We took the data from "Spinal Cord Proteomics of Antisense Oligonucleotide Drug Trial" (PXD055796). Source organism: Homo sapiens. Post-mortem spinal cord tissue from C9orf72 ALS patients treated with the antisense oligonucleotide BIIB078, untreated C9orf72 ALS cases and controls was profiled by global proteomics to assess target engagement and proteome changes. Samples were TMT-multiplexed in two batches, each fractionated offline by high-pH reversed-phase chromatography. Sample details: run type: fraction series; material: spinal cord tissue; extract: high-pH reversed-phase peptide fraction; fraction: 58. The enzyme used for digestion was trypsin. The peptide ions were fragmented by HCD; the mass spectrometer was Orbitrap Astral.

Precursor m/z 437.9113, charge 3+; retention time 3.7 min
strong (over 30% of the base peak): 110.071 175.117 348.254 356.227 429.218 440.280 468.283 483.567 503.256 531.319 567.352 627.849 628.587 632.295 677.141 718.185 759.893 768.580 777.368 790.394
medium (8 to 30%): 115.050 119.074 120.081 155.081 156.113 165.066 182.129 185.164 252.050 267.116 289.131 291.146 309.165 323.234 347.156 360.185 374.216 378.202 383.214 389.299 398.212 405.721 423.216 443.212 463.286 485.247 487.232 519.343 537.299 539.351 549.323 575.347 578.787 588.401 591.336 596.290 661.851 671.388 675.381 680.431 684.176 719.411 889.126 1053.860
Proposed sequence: (+304.21)-YVLEEAQR
Match probability: 99%
Modifications: a TMTpro tag on the N-terminus; Mass error: -2.6 ppm; Share of listed intensity explained: 24%; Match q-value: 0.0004; Protein: Oxysterol-binding protein-related protein 8 (OSBPL8, Q9BZF1); Location: 707-714; Order not shown by the fragments: A6-Q7
Fragment assignments:
175.117: y1 +R
374.216: y3 +AQ
503.256: y4 +E
632.295: y5 +E
468.283: b1 +(+304.21)-Y
567.352: b2 +V
680.431: b3 +L
485.247: y4-H2O
440.280: a1
539.351: a2
443.212: LEEA internal